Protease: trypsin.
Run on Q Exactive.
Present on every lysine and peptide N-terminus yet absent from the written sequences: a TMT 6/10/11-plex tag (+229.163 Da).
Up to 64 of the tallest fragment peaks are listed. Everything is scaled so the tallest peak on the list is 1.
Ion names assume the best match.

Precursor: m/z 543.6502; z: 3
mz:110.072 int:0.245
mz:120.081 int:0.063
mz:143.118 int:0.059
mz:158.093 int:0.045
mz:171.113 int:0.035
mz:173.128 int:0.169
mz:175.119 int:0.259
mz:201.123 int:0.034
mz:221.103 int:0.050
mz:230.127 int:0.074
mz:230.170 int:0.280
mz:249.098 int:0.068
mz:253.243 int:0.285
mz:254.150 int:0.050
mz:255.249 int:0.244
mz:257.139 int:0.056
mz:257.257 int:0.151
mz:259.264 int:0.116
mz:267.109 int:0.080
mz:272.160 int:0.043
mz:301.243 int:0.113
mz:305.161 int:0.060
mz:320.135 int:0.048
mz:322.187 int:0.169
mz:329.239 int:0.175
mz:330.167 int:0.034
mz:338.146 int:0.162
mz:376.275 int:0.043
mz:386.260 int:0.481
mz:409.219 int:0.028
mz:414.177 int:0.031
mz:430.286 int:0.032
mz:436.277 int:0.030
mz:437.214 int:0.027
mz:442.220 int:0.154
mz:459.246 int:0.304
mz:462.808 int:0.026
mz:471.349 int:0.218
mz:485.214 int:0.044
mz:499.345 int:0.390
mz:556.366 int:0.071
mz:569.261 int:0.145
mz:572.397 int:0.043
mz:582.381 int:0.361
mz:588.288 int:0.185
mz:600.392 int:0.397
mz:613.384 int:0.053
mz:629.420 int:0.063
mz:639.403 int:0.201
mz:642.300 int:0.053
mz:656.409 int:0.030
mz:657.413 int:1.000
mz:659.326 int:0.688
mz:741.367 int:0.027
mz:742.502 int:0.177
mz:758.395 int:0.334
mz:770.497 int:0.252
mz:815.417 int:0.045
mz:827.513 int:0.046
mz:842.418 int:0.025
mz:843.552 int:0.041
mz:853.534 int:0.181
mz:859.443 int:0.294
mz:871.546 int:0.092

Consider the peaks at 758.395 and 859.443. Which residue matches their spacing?
The difference is 101.048, which corresponds to threonine (T), residue mass 101.048.

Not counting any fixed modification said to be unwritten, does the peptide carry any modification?
No modifications to list.

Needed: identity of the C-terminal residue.
R (arginine).

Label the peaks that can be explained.
110.072 (imm. H), 120.081 (imm. F), 143.118 (internal GL-CO), 158.093 (y1-NH3+), 171.113 (internal GL), 173.128 (internal TV-CO), 175.119 (y1+), 201.123 (internal TV), 230.127 (y3++), 230.170 (whole tag), 249.098 (internal EH-H2O), 254.150 (internal GLT-H2O), 267.109 (internal EH), 272.160 (internal GLT), 301.243 (a1+), 305.161 (y2-NH3+), 320.135 (internal AEH-H2O), 322.187 (y2+), 329.239 (b1+), 330.167 (y5++), 338.146 (internal AEH), 386.260 (b2+), 414.177 (internal EHF), 437.214 (internal VAEH), 442.220 (y3-NH3+), 459.246 (y3+), 471.349 (a3+), 485.214 (internal AEHF), 499.345 (b3+), 572.397 (a4+), 582.381 (b4-H2O+), 588.288 (y4+), 600.392 (b4+), 629.420 (a5+), 639.403 (b5-H2O+), 642.300 (y5-NH3+), 657.413 (b5+), 659.326 (y5+), 741.367 (y6-NH3+), 742.502 (a6+), 758.395 (y6+), 770.497 (b6+), 842.418 (y7-NH3+), 843.552 (a7+), 853.534 (b7-H2O+), 859.443 (y7+), 871.546 (b7+)

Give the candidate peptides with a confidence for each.
VGLTGLTVAEHFR
Assignment confidence: 99%

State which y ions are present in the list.
y1, y2, y3, y4, y5, y6 and y7.